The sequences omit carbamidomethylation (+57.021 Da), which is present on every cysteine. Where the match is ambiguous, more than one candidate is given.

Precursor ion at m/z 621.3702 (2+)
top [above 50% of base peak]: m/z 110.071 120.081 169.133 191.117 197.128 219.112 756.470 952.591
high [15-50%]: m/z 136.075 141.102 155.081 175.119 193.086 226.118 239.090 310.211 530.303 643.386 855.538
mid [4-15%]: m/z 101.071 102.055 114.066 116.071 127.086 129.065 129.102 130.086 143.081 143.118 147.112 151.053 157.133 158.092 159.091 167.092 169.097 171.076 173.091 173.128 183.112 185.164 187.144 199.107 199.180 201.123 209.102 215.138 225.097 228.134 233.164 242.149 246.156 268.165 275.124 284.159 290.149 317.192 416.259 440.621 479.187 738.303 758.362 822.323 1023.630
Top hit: AFAPVLLNVAAR
Chance of being right: 0.99
Runners-up: none close
Theoretical neutral mass: 1240.7292 Da
Precursor mass error: -2.7 ppm
Explained intensity: 63%
Backbone bonds with an ion: 10 of 11
From protein: Afamin (Afm, P36953)
Position in protein: 173-184
Protein's organism: Rattus norvegicus
Observed mass: 1240.726 Da
Residues whose order the peaks leave open: A1-F2
Interpreted peaks: imm. F at 120.081 | a2 at 191.117 | int(PV-CO) at 169.133 | b2 at 219.112 | y7 at 756.470 | y9 at 952.591 | int(PV) at 197.128 | y6 at 643.386 | y5 at 530.303 | y1 at 175.119 | y8 at 855.538 | int(PVL) at 310.211 | int(AP-CO) at 141.102 | int(AP) at 169.097 | y10 at 1023.630 | int(APV) at 268.165 | y1-NH3 at 158.092 | y3 at 317.192 | y4 at 416.259 | int(LN) at 228.134 | b3 at 290.149 | y2 at 246.156 | int(VAA) at 242.149 | int(AA) at 143.081

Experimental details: Source organism: Rattus norvegicus. Experimental condition: method: nanoLC-MS/MS, data-dependent acquisition, label-free. The digesting enzyme was trypsin.